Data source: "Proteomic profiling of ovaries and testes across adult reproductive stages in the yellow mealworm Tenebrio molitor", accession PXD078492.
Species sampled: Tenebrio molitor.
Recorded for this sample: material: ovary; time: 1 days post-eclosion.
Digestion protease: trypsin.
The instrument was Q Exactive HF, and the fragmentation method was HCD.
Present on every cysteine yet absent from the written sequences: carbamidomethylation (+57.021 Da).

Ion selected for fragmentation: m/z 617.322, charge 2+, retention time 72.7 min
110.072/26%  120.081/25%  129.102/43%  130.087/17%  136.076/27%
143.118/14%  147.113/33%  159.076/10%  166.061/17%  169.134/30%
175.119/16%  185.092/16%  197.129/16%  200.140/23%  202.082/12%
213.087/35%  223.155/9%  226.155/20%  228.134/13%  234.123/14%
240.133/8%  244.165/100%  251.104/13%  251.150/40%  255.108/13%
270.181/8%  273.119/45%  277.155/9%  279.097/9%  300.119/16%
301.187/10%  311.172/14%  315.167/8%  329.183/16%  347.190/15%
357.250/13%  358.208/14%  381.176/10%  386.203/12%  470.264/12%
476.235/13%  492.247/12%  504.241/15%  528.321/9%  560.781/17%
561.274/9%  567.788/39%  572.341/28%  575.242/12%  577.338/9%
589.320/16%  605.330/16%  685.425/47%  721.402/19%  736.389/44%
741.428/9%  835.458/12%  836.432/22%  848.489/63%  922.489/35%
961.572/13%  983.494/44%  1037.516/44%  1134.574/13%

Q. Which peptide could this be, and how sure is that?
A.
1. LHFDTGVAFAR - 99%

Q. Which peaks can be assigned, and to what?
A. 175.119 [y1 +R], 721.402 [y7], 836.432 [y8 +D], 983.494 [y9 +F], 492.247 [y9^2], 560.781 [y10^2 +H], 251.150 [b2 +LH], 223.155 [a2], 110.072 [Imm-H], 120.081 [Imm-F]
Further peaks fit a co-eluting peptide: ASNLYITNLPK (2+), giving 147.113 [y1], 159.076 [b2], 244.165 [y2], 273.119 [b3], 357.250 [y3], 386.203 [b4], 572.341 [y5], 685.425 [y6], 848.489 [y7], 961.572 [y8]